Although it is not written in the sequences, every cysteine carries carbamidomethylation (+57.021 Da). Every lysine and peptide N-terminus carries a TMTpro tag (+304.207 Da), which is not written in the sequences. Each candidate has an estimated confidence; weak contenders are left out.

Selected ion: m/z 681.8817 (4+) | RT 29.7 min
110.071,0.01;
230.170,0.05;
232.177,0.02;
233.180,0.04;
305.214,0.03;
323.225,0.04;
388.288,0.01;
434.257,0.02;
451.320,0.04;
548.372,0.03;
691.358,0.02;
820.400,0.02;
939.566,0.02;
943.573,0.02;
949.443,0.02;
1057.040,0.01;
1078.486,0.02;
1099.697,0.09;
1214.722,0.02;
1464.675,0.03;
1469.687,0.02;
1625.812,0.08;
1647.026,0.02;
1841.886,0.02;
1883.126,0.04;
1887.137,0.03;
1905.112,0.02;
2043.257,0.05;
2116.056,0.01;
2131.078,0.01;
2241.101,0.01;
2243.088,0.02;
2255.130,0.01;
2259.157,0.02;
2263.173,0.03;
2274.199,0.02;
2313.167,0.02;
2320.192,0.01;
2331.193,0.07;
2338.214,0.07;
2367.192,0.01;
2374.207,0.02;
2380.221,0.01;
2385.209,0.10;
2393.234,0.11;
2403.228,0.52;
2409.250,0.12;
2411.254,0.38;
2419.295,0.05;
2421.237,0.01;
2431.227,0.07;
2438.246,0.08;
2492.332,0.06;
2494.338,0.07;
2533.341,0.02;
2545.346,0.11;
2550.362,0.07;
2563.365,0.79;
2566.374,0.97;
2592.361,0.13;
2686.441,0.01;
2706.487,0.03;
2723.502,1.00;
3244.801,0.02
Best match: EQEEEEKDSEKK, highly likely
Chemical formula: C92[13C]28H198N20[15N]8O41
Calculated mass: 2723.4971 Da
Mass error: +0.2 ppm
Intensity explained: 7%
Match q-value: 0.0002
Order not fixed by the main ion series: Q2-E3, S9-E10
Peak labels: 451.320 -> y1 | 1099.697 -> y4 | 1214.722 -> y5 | 1647.026 -> y6 | 1905.112 -> y8 | 434.257 -> b1 | 691.358 -> b3 | 820.400 -> b4 | 949.443 -> b5 | 1078.486 -> b6 | 1625.812 -> b8 | 1841.886 -> b10 | 2274.199 -> b11 | 305.214 -> cleaved tag

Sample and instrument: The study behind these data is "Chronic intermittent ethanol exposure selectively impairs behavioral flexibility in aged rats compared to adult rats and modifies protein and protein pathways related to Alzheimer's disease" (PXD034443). The biological source of the sample is Rattus norvegicus. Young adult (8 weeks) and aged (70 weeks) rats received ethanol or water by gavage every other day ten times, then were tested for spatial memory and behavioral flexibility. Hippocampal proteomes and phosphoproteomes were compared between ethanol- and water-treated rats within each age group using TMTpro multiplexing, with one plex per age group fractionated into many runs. Recorded for this sample: material: hippocampus; time: aged (70 weeks old at start); tmt mix: ethanol gavage and water gavage rats; fraction: 16. The proteins had been digested by trypsin. The mass spectrometer was Q Exactive HF.